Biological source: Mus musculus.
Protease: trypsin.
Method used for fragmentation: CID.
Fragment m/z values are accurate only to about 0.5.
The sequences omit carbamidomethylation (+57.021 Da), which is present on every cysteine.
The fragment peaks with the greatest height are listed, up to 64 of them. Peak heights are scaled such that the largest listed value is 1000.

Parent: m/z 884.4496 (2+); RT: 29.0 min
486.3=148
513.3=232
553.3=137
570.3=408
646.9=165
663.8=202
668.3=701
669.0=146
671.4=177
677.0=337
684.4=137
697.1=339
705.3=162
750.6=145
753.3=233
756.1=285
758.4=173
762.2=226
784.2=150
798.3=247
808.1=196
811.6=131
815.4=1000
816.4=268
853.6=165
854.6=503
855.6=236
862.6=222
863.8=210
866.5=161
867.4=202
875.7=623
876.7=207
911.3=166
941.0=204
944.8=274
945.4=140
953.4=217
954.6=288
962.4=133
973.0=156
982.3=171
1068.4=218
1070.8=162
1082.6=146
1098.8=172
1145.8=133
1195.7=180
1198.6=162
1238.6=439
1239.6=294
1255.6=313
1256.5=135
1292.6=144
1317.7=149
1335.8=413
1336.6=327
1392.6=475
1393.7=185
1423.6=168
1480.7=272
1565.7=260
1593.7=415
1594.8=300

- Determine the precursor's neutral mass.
  1766.885 Da, the result of (m/z minus 1.00728) times 2.

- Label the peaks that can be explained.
  y5	513.3
y6	570.3
y7	671.4
y8	758.4
y9	815.4
y10^2	486.3
y13	1239.6
y14	1336.6
y14^2	669.0
y15	1393.7
b10	953.4
b13	1198.6
b14	1255.6
b15^2	677.0
b16	1423.6
b17	1480.7
b18	1593.7
y6-NH3	553.3
a18	1565.7
prec-H2O^2	875.7
y9 iso1	816.4
b14 iso1	1256.5
b18 iso1	1594.8

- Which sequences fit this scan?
  AGVM(+15.99)GPPGNRGSTGPAGIR [high, 99%]

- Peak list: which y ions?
  y5, y6, y7, y8, y9, y10, y13, y14 and y15.

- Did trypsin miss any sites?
  Yes; the enzyme missed 1, after R10.